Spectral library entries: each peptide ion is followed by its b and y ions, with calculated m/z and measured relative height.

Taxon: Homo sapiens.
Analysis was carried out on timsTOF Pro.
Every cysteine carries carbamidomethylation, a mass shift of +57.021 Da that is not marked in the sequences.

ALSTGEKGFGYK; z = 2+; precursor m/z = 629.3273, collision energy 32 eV
- mz 272.160 abund 766 = b3
- mz 310.176 abund 866 = y2
- mz 367.198 abund 300 = y3
- mz 514.266 abund 799 = y4
- mz 571.287 abund 749 = y5
- mz 699.382 abund 716 = y6
- mz 744.389 abund 799 = b8
- mz 828.425 abund 782 = y7
- mz 885.446 abund 999 = y8
- mz 948.479 abund 782 = b10
- mz 986.494 abund 150 = y9
- mz 1073.526 abund 849 = y10
- mz 1111.542 abund 899 = b11

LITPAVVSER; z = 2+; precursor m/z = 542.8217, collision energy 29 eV
- mz 227.175 abund 386 = b2
- mz 328.223 abund 340 = b3
- mz 391.194 abund 260 = y3
- mz 490.262 abund 506 = y4
- mz 589.330 abund 393 = y5
- mz 660.367 abund 626 = y6
- mz 757.420 abund 999 = y7
- mz 858.468 abund 300 = y8
- mz 971.552 abund 213 = y9

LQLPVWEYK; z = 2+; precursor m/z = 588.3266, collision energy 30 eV
- mz 242.150 abund 999 = b2
- mz 355.234 abund 226 = b3
- mz 439.219 abund 505 = y3
- mz 625.298 abund 204 = y4
- mz 724.366 abund 505 = y5
- mz 821.419 abund 881 = y6
- mz 934.503 abund 408 = y7
- mz 1062.562 abund 97 = y8

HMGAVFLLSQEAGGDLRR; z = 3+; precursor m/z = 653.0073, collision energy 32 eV
- mz 269.107 abund 710 = b2
- mz 322.155 abund 560 = b6^2
- mz 326.128 abund 383 = b3
- mz 378.697 abund 336 = b7^2
- mz 435.239 abund 299 = b8^2
- mz 444.304 abund 420 = y3
- mz 478.755 abund 635 = b9^2
- mz 496.234 abund 84 = b5
- mz 542.784 abund 486 = b10^2
- mz 544.776 abund 560 = y10^2
- mz 616.353 abund 233 = y5
- mz 643.302 abund 663 = b6
- mz 673.374 abund 84 = y6
- mz 731.394 abund 84 = y13^2
- mz 744.411 abund 177 = y7
- mz 756.386 abund 205 = b7
- mz 780.928 abund 224 = y14^2
- mz 813.901 abund 430 = b16^2
- mz 816.447 abund 514 = y15^2
- mz 844.958 abund 560 = y16^2
- mz 910.478 abund 999 = y17^2
- mz 1084.561 abund 215 = b10
- mz 1201.628 abund 103 = y11
- mz 1213.603 abund 280 = b11
- mz 1284.641 abund 93 = b12

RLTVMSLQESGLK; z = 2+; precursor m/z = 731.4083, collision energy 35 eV
- mz 317.218 abund 382 = y3
- mz 404.250 abund 132 = y4
- mz 470.309 abund 984 = b4
- mz 533.293 abund 735 = y5
- mz 601.349 abund 705 = b5
- mz 688.381 abund 323 = b6
- mz 801.465 abund 397 = b7
- mz 1058.566 abund 999 = b9
- mz 1091.577 abund 852 = y10
- mz 1145.598 abund 147 = b10
- mz 1202.620 abund 147 = b11
- mz 1315.704 abund 162 = b12

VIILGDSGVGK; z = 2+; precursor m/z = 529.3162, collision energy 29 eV
- mz 213.160 abund 560 = b2
- mz 303.203 abund 296 = y3
- mz 326.244 abund 530 = b3
- mz 447.256 abund 92 = y5
- mz 619.305 abund 999 = y7
- mz 732.389 abund 408 = y8
- mz 845.473 abund 357 = y9